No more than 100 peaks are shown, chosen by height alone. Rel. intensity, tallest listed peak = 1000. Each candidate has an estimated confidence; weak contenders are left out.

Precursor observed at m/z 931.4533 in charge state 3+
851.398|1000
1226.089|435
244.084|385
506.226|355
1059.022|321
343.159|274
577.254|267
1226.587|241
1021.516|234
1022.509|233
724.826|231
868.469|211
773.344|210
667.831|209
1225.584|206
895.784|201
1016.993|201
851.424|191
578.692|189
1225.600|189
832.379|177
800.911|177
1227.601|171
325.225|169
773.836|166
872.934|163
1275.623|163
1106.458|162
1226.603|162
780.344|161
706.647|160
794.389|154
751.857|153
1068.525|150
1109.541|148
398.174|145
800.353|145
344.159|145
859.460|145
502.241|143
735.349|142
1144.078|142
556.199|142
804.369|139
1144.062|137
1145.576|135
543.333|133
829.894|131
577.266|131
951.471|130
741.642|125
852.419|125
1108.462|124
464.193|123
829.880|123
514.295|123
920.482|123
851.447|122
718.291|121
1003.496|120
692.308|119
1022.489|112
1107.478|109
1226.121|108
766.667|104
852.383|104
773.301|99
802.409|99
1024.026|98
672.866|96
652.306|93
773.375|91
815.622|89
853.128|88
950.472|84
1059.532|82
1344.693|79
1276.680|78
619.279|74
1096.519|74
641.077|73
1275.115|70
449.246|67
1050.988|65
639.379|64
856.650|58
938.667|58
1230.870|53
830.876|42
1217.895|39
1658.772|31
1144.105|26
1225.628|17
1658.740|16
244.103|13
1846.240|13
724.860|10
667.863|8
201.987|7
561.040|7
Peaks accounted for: {"343.16": "b3", "344.16": "b3 isotope", "506.23": "b4", "577.27": "b5", "672.87": "y13^2", "724.83": "b12^2", "773.34": "b13^2", "794.39": "y7", "829.88": "b14^2", "851.42": "y8", "852.42": "y8 isotope", "950.47": "y9", "1003.50": "y10-H2O", "1021.52": "y10", "1059.02": "y19^2", "1059.53": "y19^2 isotope", "1144.08": "y21^2", "1225.60": "y22^2", "1275.12": "y23^2", "1275.62": "y23^2 isotope", "1658.77": "b14"}
Possible peptides:
1. (+57.02)-DAVYAVSC(+57.02)HPYQPLIAVGSVC(+57.02)GMIK - 0.70

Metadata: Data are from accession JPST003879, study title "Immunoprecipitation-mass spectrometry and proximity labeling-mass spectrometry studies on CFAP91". The sample under study is from Mus musculus. Protein cleavage by trypsin.